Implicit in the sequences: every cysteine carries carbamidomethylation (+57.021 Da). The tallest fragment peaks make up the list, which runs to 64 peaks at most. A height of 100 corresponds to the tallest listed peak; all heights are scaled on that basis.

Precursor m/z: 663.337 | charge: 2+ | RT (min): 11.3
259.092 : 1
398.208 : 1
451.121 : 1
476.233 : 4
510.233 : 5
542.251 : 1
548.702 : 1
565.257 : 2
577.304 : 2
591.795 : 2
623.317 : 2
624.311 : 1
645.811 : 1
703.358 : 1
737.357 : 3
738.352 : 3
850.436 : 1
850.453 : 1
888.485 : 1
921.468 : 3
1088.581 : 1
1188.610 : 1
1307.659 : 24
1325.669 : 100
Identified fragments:
| m/z | ion |
|---|---|
| 476.233 | y4 |
| 510.233 | b5 |
| 623.317 | b6 |
| 703.358 | y6 |
| 737.357 | b7 |
| 850.436 | b8 |
| 921.468 | b9 |
| 1188.610 | y11 |
| 1325.669 | precursor |
Assignment: HTAEALNLAEEK (confidence 90%)
Elemental formula: C56H92N16O21
Monoisotopic mass: 1324.6623 Da
Cleavages seen: 6 of 11
Taxon: Akkermansia muciniphila

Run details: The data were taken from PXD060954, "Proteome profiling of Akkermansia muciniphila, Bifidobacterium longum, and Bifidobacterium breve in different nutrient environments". Derived from Akkermansia muciniphila ATCC BAA-835. Sample details: strain: ATCC BAA-835; treatment: monoculture; medium: BHI base medium; material: cell pellet; time: 24 h. Proteolytic enzyme: trypsin. The instrument was timsTOF Pro.